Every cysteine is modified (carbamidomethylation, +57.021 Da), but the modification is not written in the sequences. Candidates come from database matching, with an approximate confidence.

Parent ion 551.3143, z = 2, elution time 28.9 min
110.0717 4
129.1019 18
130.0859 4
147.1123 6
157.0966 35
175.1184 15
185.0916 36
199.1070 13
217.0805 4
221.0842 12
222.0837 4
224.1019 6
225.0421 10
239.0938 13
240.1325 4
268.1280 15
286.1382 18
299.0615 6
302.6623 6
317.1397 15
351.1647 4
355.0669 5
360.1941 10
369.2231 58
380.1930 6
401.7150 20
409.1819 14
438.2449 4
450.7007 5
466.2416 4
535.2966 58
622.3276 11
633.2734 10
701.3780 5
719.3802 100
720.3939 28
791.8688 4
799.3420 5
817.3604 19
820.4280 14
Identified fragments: y1 = 175.12, b2 = 185.09, b4 = 438.24, b5 = 535.30, a2 = 157.10
Leading candidate: PSRPPPPTPR
Match confidence: 55%
Also possible: other, 45%
Neutral mass: 1100.614 Da

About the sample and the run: The sample was prepared from Homo sapiens. The proteins were cleaved with trypsin. Method used for fragmentation: HCD.